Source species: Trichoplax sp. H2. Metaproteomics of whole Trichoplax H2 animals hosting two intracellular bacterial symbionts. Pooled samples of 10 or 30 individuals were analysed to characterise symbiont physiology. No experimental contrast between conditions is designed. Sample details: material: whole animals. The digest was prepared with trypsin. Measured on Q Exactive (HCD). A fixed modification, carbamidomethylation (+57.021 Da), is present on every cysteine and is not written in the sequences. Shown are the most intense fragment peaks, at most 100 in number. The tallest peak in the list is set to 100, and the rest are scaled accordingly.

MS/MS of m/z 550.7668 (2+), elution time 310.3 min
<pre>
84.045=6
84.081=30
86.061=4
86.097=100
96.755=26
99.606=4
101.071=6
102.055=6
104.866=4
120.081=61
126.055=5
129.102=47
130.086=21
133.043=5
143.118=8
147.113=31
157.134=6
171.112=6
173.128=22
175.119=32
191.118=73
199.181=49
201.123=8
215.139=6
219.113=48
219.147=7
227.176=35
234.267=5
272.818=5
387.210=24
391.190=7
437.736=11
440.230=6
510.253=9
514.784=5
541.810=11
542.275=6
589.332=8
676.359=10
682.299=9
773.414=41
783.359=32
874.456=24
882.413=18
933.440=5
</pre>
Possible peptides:
* AFVTGDFSEK	0.99
Modified residues: none
Mass error: +0.4 ppm
Share of listed intensity explained: 44%
Bonds covered: 5 of 9
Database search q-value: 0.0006
Protein match: Cytochrome b5 heme-binding domain-containing protein (TRIADDRAFT_16260, B3S4F0)
Fragment ions: [(84.05, "E-H2O immonium"), (84.08, "K-NH3 immonium"), (102.06, "E immonium"), (120.08, "F immonium"), (129.10, "y1-H2O"), (130.09, "y1-NH3"), (147.11, "y1"), (191.12, "a2"), (219.11, "b2"), (510.25, "y4"), (682.30, "y6"), (783.36, "y7"), (882.41, "y8")]